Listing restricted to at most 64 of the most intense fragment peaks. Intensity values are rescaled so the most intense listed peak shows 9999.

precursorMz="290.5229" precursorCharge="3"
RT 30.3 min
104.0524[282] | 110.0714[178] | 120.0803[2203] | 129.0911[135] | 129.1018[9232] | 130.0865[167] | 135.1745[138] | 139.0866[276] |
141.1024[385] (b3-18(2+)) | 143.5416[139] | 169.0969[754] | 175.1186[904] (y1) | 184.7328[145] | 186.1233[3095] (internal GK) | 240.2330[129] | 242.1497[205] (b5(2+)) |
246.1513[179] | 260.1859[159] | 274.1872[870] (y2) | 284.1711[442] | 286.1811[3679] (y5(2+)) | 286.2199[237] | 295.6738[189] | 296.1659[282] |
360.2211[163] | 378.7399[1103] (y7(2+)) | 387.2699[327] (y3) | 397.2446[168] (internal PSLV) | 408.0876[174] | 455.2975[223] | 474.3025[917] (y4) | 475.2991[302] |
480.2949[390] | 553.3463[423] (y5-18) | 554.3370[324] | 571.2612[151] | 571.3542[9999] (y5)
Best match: LGKPSLVR
Chance of being right: 99%
PTMs: none; Theoretical neutral mass: 868.5494 Da; Mass error: -2.9 ppm; Matched intensity: 57%; Backbone bonds with an ion: 6 of 7; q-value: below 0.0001; Neutral mass: 868.547 Da

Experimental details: The origin of the sample is Cricetulus griseus. The sample: strain: CHO-K1 (monoclonal antibody producing); material: cells; medium: SFM-II; treatment: temperature shift to 31 °C. The proteins were cleaved with trypsin. For these measurements the instrument was Orbitrap Eclipse and fragmentation was done by HCD.